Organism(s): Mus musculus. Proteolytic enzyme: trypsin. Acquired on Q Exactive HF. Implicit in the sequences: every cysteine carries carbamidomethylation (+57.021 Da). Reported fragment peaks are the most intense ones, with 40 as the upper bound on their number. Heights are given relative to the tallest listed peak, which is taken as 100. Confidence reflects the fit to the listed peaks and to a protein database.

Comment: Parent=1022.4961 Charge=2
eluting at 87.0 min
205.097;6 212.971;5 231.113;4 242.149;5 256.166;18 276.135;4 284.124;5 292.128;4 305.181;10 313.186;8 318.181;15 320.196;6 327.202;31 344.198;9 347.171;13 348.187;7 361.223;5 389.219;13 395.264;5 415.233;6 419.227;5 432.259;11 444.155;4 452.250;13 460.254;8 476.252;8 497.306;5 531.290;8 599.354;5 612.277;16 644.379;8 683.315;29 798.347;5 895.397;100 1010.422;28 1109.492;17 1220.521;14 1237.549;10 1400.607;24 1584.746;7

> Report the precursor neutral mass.
With 1.00728 as the proton mass, (m/z − 1.00728) × 2 = 2042.978 Da.

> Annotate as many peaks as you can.
305.181 -> y3 | 452.250 -> y4 | 612.277 -> y5 | 683.315 -> y6 | 798.347 -> y7 | 895.397 -> y8 | 1010.422 -> y9 | 1109.492 -> y10 | 1237.549 -> y11 | 1400.607 -> y12 | 1584.746 -> y13 | 205.097 -> b2 | 318.181 -> b3 | 389.219 -> b4 | 460.254 -> b5 | 644.379 -> b6 | 1220.521 -> y11-NH3 | 361.223 -> a4 | 432.259 -> a5 | 242.149 -> int. GIA | 256.166 -> int. AK[+56.0262] | 284.124 -> int. PDA | 292.128 -> int. YQ | 313.186 -> int. GIAA | 327.202 -> int. AAK[+56.0262] | 419.227 -> int. AK[+56.0262]Y | 444.155 -> int. PDAC | 476.252 -> int. K[+56.0262]YQ

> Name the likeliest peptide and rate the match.
FGIAAK[+56.0262]YQVDPDACFSAK 0.90

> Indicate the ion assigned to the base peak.
The signal at m/z 895.397 corresponds to y8, namely the last 8 residues (PDACFSAK), charge 1+.

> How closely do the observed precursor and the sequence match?
The m/z calculates to 1022.4959, so the error is +0.2 ppm.

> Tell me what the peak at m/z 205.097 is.
For m/z 205.097, the assignment is b2: the first 2 residues (FG), charge 1+.

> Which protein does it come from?
Non-selective voltage-gated ion channel VDAC1 (Vdac1, Q60932), residues 232 to 249.